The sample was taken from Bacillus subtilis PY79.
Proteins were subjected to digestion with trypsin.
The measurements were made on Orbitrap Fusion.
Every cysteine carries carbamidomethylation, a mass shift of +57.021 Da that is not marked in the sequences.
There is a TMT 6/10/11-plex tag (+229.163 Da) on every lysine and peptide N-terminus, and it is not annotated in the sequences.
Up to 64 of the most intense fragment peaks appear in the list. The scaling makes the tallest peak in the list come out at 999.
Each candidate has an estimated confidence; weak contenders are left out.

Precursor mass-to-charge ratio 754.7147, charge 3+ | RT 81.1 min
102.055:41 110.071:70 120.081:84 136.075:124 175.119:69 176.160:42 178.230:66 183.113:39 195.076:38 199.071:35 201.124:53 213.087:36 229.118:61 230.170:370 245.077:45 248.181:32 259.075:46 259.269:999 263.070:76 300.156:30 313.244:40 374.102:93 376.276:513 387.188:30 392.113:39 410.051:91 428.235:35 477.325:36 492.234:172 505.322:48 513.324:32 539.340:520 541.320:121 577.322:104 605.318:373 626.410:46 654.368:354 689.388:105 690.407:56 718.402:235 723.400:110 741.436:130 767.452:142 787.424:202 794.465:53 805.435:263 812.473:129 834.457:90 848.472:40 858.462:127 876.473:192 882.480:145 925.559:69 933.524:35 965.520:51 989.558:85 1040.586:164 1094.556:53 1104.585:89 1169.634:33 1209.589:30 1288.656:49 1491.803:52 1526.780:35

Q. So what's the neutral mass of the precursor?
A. Applying (m/z − 1.00728) × 3 yields 2261.122 Da.

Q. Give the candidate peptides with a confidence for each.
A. DM[Oxidation]LISALDEM[Oxidation]DLDYK - near certain

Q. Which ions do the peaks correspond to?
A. [(376.276, "y1"), (539.340, "y2"), (654.368, "y3"), (767.452, "y4"), (882.480, "y5"), (492.234, "b2"), (605.318, "b3"), (718.402, "b4"), (805.435, "b5"), (876.473, "b6"), (989.558, "b7"), (1104.585, "b8"), (965.520, "y6-CH4SO"), (1094.556, "y7-CH4SO"), (1209.589, "y8-CH4SO"), (428.235, "b2-CH4SO"), (541.320, "b3-CH4SO"), (741.436, "b5-CH4SO"), (787.424, "b5-H2O"), (812.473, "b6-CH4SO"), (858.462, "b6-H2O"), (925.559, "b7-CH4SO"), (1040.586, "b8-CH4SO"), (1169.634, "b9-CH4SO"), (577.322, "a3"), (690.407, "a4"), (848.472, "a6"), (183.113, "IS-H2O internal"), (201.124, "IS internal"), (229.118, "LD internal"), (245.077, "DE internal"), (263.070, "M[Oxidation]D internal"), (300.156, "ALD internal"), (374.102, "DEM[Oxidation]-H2O internal"), (387.188, "SALD internal"), (392.113, "DEM[Oxidation] internal"), (102.055, "Imm-E"), (136.075, "Imm-Y"), (230.170, "tag ion")]

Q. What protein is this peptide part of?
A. Putative ribosomal RNA large subunit methyltransferase YwbD (ywbD, P39587), residues 138 to 152.

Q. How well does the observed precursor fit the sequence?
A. The calculated value is m/z 754.7144, and the resulting error is +0.4 ppm.

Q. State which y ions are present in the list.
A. y1, y2, y3, y4 and y5.